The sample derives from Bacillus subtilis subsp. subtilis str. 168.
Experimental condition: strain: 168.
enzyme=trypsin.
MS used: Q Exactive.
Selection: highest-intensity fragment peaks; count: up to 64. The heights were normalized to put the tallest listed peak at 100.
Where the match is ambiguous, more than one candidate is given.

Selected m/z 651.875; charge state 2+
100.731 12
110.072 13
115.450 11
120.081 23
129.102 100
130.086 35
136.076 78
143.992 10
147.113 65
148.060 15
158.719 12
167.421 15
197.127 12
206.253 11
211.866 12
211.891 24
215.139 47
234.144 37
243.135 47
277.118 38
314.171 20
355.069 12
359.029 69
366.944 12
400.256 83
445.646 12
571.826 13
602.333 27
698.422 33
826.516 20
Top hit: ELAYKGQIPGVK
Reliability: very high
Formula: C60H99N15O17
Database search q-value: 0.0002
Species: Bacillus subtilis
Peaks accounted for:
100.731 12 ?
110.072 13 ?
115.450 11 ?
120.081 23 ?
129.102 100 y1-H2O
130.086 35 y1-NH3
136.076 78 imm Y
143.992 10 ?
147.113 65 y1
148.060 15 ?
158.719 12 ?
167.421 15 ?
197.127 12 ?
206.253 11 ?
211.866 12 ?
211.891 24 ?
215.139 47 a2
234.144 37 ?
243.135 47 b2
277.118 38 ?
314.171 20 b3
355.069 12 ?
359.029 69 ?
366.944 12 ?
400.256 83 y4
445.646 12 ?
571.826 13 ?
602.333 27 ?
698.422 33 y7
826.516 20 y8